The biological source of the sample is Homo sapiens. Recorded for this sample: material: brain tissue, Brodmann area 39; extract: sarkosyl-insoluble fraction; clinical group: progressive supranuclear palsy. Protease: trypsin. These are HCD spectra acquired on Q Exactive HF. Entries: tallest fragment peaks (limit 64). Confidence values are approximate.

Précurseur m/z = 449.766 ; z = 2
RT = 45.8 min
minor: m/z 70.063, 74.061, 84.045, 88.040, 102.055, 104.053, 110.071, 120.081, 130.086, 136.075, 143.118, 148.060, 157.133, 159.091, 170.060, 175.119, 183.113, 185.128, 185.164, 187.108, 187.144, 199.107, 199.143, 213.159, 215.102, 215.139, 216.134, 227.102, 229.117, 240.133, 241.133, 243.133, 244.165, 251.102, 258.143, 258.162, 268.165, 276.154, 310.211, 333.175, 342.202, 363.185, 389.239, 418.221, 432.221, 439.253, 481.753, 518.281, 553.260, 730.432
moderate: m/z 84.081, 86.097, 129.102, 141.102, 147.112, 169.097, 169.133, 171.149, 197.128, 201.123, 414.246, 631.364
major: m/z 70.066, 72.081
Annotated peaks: 70.066 -> Imm-P, 72.081 -> Imm-V, 84.045 -> Imm-E-H2O, 84.081 -> Imm-K-NH3, 86.097 -> Imm-L/I, 102.055 -> Imm-E, 129.102 -> y(1)-H2O, 130.086 -> y(1)-NH3, 141.102 -> a(2), 147.112 -> y(1), 169.097 -> b(2), 169.133 -> internal PV-CO, 185.164 -> internal VL-CO, 197.128 -> internal PV, 213.159 -> internal VL, 215.139 -> internal LE-CO, 243.133 -> internal LE, 258.143 -> y(2)-H2O, 268.165 -> b(3), 276.154 -> y(2), 310.211 -> internal PVL, 342.202 -> internal VLE, 389.239 -> y(3), 414.246 -> y(7)^2, 439.253 -> internal PVLE, 518.281 -> y(4), 631.364 -> y(5), 730.432 -> y(6)
Possible sequences:
#1 APVLELEK, near certain, 99%
Chemical formula: C41H71N9O13; Monoisotopic mass: 897.5171 Da; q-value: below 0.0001; Source protein: Neurocan core protein (NCAN, O14594); Residues: 582-589; Organism: Homo sapiens; Neutral mass: 897.517 Da